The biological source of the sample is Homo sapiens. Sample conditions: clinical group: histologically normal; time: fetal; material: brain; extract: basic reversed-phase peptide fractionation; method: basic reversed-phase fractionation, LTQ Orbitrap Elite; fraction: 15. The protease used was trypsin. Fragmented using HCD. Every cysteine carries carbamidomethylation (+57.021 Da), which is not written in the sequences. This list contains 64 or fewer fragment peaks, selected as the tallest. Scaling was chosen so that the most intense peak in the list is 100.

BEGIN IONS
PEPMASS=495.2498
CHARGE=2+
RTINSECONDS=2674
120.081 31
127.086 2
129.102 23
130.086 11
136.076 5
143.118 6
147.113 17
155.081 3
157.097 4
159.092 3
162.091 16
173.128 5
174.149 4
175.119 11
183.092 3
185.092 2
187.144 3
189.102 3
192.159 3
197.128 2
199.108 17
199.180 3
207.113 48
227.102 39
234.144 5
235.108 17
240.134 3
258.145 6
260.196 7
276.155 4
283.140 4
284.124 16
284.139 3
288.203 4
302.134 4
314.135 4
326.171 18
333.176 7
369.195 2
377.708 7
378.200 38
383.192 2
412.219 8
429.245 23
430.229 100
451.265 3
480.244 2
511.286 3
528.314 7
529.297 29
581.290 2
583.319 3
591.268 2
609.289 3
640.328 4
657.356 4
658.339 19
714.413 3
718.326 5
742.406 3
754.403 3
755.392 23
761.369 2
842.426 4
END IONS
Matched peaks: 120.08 -> imm(F), 127.09 -> int(PG-CO), 129.10 -> y1-H2O, 130.09 -> y1-NH3, 147.11 -> y1, 155.08 -> int(PG), 157.10 -> int(SP-CO), 185.09 -> int(SP), 197.13 -> int(VP), 199.11 -> int(PE-CO), 207.11 -> a2, 227.10 -> int(PE), 235.11 -> b2, 258.15 -> y2-H2O, 276.16 -> y2, 284.12 -> int(PGQ[+0.9840]), 314.14 -> int(SPE), 326.17 -> int(PEV), 333.18 -> y3, 369.20 -> y7-H2O++, 378.20 -> y7++, 383.19 -> int(EVPG), 412.22 -> y4-H2O, 430.23 -> y4, 480.24 -> int(PEVPG), 529.30 -> y5, 609.29 -> int(PEVPGQ[+0.9840]), 640.33 -> y6-H2O, 658.34 -> y6, 755.39 -> y7, 842.43 -> y8
Candidate: FSPEVPGQ[+0.9840]K (very strong)
Formula: C45H68N10O15
Backbone bonds with an ion: 8 of 8
From protein: Microtubule-associated protein 1B (MAP1B, P46821)
Residues: 90-98
Protein's organism: Homo sapiens
Measured neutral mass: 988.485 Da